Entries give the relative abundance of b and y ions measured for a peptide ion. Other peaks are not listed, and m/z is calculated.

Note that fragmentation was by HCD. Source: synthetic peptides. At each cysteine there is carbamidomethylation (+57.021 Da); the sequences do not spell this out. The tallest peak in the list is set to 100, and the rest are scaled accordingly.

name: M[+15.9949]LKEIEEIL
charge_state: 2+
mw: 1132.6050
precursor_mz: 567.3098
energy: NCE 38
mz: [132.102,245.186,261.127,389.222,518.264,631.348,760.391,889.434]
int: [100,35,25,19,68,42,65,83]
ann: ["y(1)","y(2)","b(2)","b(3)","b(4)","b(5)","b(6)","b(7)"]

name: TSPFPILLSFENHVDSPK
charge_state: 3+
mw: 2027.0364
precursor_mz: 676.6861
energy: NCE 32
mz: [147.113,189.087,244.166,286.140,331.198,341.680,398.701,433.208,446.225,463.222,536.757,545.293,580.273,636.815,682.352,693.357,749.899,796.395,798.425,871.959,920.486,925.437,1072.506,1159.538,1272.622,1385.706,1498.790,1595.843]
int: [4,29,19,1,23,2,4,3,12,1,6,11,24,20,9,47,12,15,100,10,5,17,21,61,34,24,3,5]
ann: ["y(1)","b(2)","y(2)","b(3)","y(3)","y(6)++","y(7)++","b(4)","y(4)","y(8)++","y(9)++","y(5)","y(10)++","y(11)++","y(6)","y(12)++","y(13)++","y(7)","y(14)++","y(15)++","y(16)++","y(8)","y(9)","y(10)","y(11)","y(12)","y(13)","y(14)"]

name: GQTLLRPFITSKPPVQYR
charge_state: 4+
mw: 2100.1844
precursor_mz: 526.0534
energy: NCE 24
mz: [186.087,287.135,380.211,444.259,478.270,487.775,530.303,538.298,567.998,594.840,605.693,639.375,662.362,668.375,716.901,759.415]
int: [24,5,19,1,2,2,8,11,29,3,30,100,5,1,5,17]
ann: ["b(2)","b(3)","y(6)++","y(7)++","y(12)+++","y(8)++","y(13)+++","y(9)++","y(14)+++","y(10)++","y(15)+++","y(16)+++","y(5)","y(11)++","y(12)++","y(6)"]

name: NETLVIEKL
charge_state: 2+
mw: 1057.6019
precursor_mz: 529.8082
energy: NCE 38
mz: [132.102,244.093,260.197,345.140,389.239,458.225,502.324,557.293,601.392,714.476,815.524]
int: [7,61,100,23,49,4,44,2,33,10,10]
ann: ["y(1)","b(2)","y(2)","b(3)","y(3)","b(4)","y(4)","b(5)","y(5)","y(6)","y(7)"]

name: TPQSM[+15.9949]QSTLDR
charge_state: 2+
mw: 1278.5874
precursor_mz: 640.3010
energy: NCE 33
mz: [175.119,199.108,290.146,327.166,403.230,414.198,433.705,477.221,504.278,541.251,561.234,589.777,591.310,689.292,719.368,866.404,953.436,1081.494,1105.483,1178.547]
int: [24,17,10,6,10,8,2,2,13,7,3,100,26,2,20,10,38,17,2,2]
ann: ["y(1)","b(2)","y(2)","b(3)","y(3)","b(4)","y(7)++","y(8)++","y(4)","y(9)++","b(5)","y(10)++","y(5)","b(6)","y(6)","y(7)","y(8)","y(9)","b(10)","y(10)"]

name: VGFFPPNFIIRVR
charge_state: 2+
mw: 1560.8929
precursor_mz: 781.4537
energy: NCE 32
mz: [157.097,175.119,274.187,304.166,430.288,451.234,507.814,556.340,629.875,656.457,703.409,731.919,803.525,1014.621,1111.673,1288.720,1387.788]
int: [3,23,3,39,2,4,7,100,22,2,6,8,3,20,39,3,3]
ann: ["b(2)","y(1)","y(2)","b(3)","y(3)","b(4)","y(8)++","y(9)++","y(10)++","y(5)","y(11)++","y(12)++","y(6)","y(8)","y(9)","b(11)","b(12)"]

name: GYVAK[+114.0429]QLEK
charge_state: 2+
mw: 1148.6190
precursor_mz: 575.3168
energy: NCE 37
mz: [147.113,221.092,276.155,320.160,380.222,389.239,391.198,415.740,465.274,517.298,633.336,759.436,830.473,929.541]
int: [27,100,17,26,2,25,4,5,4,34,2,42,87,32]
ann: ["y(1)","b(2)","y(2)","b(3)","y(5)++","y(3)","b(4)","y(6)++","y(7)++","y(4)","b(5)","y(5)","y(6)","y(7)"]

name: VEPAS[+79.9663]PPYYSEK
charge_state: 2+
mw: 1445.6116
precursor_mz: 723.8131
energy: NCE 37
mz: [147.113,229.118,276.155,363.187,393.687,442.213,526.251,609.758,689.314,786.367,883.420,1050.418]
int: [21,17,7,21,4,10,21,9,20,72,100,3]
ann: ["y(1)","b(2)","y(2)","y(3)","y(6)++","y(7)++","y(4)","y(10)++","y(5)","y(6)","y(7)","y(8)"]

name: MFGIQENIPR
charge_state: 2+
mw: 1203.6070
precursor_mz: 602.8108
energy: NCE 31
mz: [175.119,272.172,279.116,336.138,378.704,385.256,435.246,449.222,499.299,537.291,577.280,628.341,756.400,869.484,926.505,1073.574]
int: [4,29,24,37,2,4,2,2,14,5,1,26,70,10,100,18]
ann: ["y(1)","y(2)","b(2)","b(3)","y(6)++","y(3)","y(7)++","b(4)","y(4)","y(9)++","b(5)","y(5)","y(6)","y(7)","y(8)","y(9)"]

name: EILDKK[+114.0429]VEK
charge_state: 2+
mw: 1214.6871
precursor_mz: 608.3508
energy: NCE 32
mz: [147.113,243.134,276.155,356.218,373.232,375.224,430.745,471.245,487.287,543.830,599.340,617.362,745.457,841.478,860.484,940.546,973.568,1069.589]
int: [13,23,11,2,7,6,8,4,43,16,100,17,20,4,38,6,48,5]
ann: ["y(1)","b(2)","y(2)","b(3)","y(5)++","y(3)","y(6)++","b(4)","y(7)++","y(8)++","b(5)","y(4)","y(5)","b(6)","y(6)","b(7)","y(7)","b(8)"]